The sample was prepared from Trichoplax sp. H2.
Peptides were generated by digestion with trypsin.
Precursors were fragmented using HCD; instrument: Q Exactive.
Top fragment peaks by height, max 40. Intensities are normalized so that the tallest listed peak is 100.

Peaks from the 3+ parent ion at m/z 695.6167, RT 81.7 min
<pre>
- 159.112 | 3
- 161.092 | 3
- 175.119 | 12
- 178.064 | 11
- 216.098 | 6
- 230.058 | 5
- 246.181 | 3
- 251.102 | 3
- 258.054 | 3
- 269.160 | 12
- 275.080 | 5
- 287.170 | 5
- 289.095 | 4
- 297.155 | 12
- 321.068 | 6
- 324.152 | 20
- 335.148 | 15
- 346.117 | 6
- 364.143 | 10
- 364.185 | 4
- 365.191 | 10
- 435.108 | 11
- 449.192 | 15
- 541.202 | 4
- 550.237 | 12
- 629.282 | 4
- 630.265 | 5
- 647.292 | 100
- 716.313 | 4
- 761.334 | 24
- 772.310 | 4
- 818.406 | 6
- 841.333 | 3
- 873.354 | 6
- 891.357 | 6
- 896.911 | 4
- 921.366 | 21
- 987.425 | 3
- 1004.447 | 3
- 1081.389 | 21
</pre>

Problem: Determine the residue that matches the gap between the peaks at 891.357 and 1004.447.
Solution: Gap 113.090: leucine or isoleucine (L/I), residue mass 113.084.

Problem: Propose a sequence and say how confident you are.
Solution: AGSVC[Carbamidomethyl]GQSSGIC[Carbamidomethyl]C[Carbamidomethyl]NPTNC[Carbamidomethyl]R - near certain, 99%

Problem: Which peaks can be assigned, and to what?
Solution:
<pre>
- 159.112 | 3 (?)
- 161.092 | 3 (?)
- 175.119 | 12 (y1)
- 178.064 | 11 (?)
- 216.098 | 6 (b3)
- 230.058 | 5 (?)
- 246.181 | 3 (?)
- 251.102 | 3 (?)
- 258.054 | 3 (?)
- 269.160 | 12 (?)
- 275.080 | 5 (internal-C[Carbamidomethyl]N)
- 287.170 | 5 (?)
- 289.095 | 4 (?)
- 297.155 | 12 (b4-H2O)
- 321.068 | 6 (internal-C[Carbamidomethyl]C[Carbamidomethyl])
- 324.152 | 20 (y5 2+)
- 335.148 | 15 (y2)
- 346.117 | 6 (internal-C[Carbamidomethyl]GQ)
- 364.143 | 10 (?)
- 364.185 | 4 (?)
- 365.191 | 10 (?)
- 435.108 | 11 (internal-C[Carbamidomethyl]C[Carbamidomethyl]N)
- 449.192 | 15 (y3)
- 541.202 | 4 (y8 2+)
- 550.237 | 12 (y4)
- 629.282 | 4 (y5-H2O)
- 630.265 | 5 (y5-NH3)
- 647.292 | 100 (y5)
- 716.313 | 4 (?)
- 761.334 | 24 (y6)
- 772.310 | 4 (?)
- 818.406 | 6 (?)
- 841.333 | 3 (?)
- 873.354 | 6 (b10-H2O)
- 891.357 | 6 (b10)
- 896.911 | 4 (?)
- 921.366 | 21 (y7)
- 987.425 | 3 (b11-NH3)
- 1004.447 | 3 (b11)
- 1081.389 | 21 (y8)
</pre>